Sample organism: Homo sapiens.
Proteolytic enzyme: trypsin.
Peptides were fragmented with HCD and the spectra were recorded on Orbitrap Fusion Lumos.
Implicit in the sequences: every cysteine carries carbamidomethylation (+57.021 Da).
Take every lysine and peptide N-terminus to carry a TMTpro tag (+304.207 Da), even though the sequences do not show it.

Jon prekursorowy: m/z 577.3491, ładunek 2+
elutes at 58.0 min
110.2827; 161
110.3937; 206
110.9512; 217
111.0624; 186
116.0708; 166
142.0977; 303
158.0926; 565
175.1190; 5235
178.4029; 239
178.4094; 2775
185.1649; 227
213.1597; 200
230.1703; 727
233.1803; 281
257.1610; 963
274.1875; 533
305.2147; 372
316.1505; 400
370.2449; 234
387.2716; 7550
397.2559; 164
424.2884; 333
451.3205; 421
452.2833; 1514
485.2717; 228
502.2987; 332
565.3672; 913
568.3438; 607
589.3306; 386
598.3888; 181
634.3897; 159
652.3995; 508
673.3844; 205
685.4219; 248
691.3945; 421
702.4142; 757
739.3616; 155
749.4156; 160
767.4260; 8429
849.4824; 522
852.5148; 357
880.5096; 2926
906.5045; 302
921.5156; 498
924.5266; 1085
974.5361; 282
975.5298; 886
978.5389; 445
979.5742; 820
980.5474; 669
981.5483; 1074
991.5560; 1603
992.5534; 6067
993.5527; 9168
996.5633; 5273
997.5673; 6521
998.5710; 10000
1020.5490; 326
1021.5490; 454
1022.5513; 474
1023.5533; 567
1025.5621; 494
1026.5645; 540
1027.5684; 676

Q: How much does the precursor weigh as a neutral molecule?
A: Applying (m/z − 1.00728) × 2 yields 1152.684 Da.

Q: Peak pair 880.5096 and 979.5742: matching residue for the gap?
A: With a residue mass of 99.0684, valine (V) matches the gap of 99.0646.

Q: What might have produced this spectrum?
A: FLSDIVR (0.99)

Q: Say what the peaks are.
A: 767.4260 -> b4, 387.2716 -> y3, 175.1190 -> y1, 880.5096 -> b5, 452.2833 -> b1, 257.1610 -> y2-NH3, 565.3672 -> b2, 979.5742 -> b6, 702.4142 -> y6, 568.3438 -> prec-H2O^2, 158.0926 -> y1-NH3, 274.1875 -> y2, 652.3995 -> b3, 316.1505 -> internal LSD, 589.3306 -> y5, 305.2147 -> tag ion, 852.5148 -> a5, 424.2884 -> a1, 502.2987 -> y4, 370.2449 -> y3-NH3, 485.2717 -> y4-NH3, 749.4156 -> b4-H2O, 634.3897 -> b3-H2O

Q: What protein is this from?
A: Dual E2 ubiquitin-conjugating enzyme/E3 ubiquitin-protein ligase BIRC6 (BIRC6, Q9NR09), residues 1384 to 1390.